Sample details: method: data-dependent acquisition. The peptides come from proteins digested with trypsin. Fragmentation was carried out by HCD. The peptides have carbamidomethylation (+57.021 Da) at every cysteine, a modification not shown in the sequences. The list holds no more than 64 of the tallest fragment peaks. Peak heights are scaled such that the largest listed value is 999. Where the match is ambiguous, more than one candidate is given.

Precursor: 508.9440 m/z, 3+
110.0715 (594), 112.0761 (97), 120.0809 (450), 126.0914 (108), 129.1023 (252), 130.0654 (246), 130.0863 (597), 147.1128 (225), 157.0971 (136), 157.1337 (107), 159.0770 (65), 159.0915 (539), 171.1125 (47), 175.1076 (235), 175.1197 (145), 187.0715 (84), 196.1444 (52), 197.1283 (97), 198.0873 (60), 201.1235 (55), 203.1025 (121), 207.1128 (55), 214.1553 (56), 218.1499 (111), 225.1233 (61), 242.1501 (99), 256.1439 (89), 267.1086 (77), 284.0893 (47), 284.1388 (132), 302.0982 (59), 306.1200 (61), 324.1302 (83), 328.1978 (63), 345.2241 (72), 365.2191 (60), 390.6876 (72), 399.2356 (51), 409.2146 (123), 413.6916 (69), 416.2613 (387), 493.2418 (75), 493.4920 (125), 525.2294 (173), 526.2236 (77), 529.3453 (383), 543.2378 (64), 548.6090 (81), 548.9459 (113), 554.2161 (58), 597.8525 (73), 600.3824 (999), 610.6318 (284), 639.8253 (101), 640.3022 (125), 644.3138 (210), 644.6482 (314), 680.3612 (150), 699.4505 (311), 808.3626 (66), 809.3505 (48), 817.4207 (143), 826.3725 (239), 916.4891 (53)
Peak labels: 126.0914 imm. K(ac)-NH3, 159.0915 imm. W, 175.1197 y1, 214.1553 a2, 225.1233 b2-NH3, 242.1501 b2, 284.0893 int(GED-H2O), 302.0982 int(GED), 328.1978 y2-NH3, 345.2241 y2, 399.2356 y3-NH3, 416.2613 y3, 525.2294 b5-H2O, 529.3453 y4, 543.2378 b5, 600.3824 y5, 699.4505 y6, 808.3626 b7-H2O, 809.3505 b7-NH3, 826.3725 b7
Assignment: QLGEDPWVAIAK[Acetyl]R
Estimated probability: 90%
Elemental formula: C69H109N19O20 | Bonds covered: 8 of 12 | Measured neutral mass: 1523.810 Da | Residues the ladder does not order: Q1-L2, G3-D5, P6-W7